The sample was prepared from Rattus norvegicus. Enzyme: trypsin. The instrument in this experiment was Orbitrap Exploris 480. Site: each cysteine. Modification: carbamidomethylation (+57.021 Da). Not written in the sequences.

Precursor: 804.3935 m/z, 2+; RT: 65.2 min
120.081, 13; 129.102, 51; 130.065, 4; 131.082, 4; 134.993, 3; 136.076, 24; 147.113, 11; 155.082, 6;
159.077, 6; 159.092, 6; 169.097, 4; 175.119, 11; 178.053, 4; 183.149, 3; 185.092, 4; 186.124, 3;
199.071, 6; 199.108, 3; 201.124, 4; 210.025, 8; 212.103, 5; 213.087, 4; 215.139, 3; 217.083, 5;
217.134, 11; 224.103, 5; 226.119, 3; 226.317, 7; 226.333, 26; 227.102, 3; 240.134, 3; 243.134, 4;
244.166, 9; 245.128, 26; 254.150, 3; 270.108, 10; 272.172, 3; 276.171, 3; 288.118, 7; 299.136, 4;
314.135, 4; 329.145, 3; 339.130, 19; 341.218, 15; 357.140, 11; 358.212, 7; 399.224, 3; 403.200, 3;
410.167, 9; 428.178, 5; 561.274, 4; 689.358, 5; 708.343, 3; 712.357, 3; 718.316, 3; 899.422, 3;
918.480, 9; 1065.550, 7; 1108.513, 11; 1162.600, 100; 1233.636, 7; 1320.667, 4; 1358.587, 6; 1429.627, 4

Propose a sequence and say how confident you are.
ESASAPFIPFSGGGQR (prob. 0.99)

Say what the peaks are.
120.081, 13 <immonium F>; 129.102, 51 <?>; 130.065, 4 <?>; 131.082, 4 <?>; 134.993, 3 <?>; 136.076, 24 <?>; 147.113, 11 <?>; 155.082, 6 <?>;
159.077, 6 <?>; 159.092, 6 <?>; 169.097, 4 <?>; 175.119, 11 <y_1>; 178.053, 4 <?>; 183.149, 3 <?>; 185.092, 4 <?>; 186.124, 3 <?>;
199.071, 6 <b_2-H2O>; 199.108, 3 <?>; 201.124, 4 <?>; 210.025, 8 <?>; 212.103, 5 <?>; 213.087, 4 <?>; 215.139, 3 <?>; 217.083, 5 <b_2>;
217.134, 11 <?>; 224.103, 5 <?>; 226.119, 3 <?>; 226.317, 7 <?>; 226.333, 26 <?>; 227.102, 3 <?>; 240.134, 3 <?>; 243.134, 4 <?>;
244.166, 9 <?>; 245.128, 26 <?>; 254.150, 3 <?>; 270.108, 10 <b_3-H2O>; 272.172, 3 <?>; 276.171, 3 <?>; 288.118, 7 <b_3>; 299.136, 4 <?>;
314.135, 4 <?>; 329.145, 3 <?>; 339.130, 19 <?>; 341.218, 15 <?>; 357.140, 11 <b_4-H2O>; 358.212, 7 <int(PFI)>; 399.224, 3 <?>; 403.200, 3 <y_8²⁺>;
410.167, 9 <?>; 428.178, 5 <b_5-H2O>; 561.274, 4 <y_6>; 689.358, 5 <?>; 708.343, 3 <y_7>; 712.357, 3 <?>; 718.316, 3 <?>; 899.422, 3 <?>;
918.480, 9 <y_9>; 1065.550, 7 <y_10>; 1108.513, 11 <?>; 1162.600, 100 <y_11>; 1233.636, 7 <y_12>; 1320.667, 4 <y_13>; 1358.587, 6 <?>; 1429.627, 4 <?>

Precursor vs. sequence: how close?
The error is -0.9 ppm relative to the theoretical m/z of 804.3943.

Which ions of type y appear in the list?
y1, y6, y7, y8, y9, y10, y11, y12 and y13.

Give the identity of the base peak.
At m/z 1162.600 the ion is y_11, which denotes the last 11 residues (PFIPFSGGGQR), charge 1+.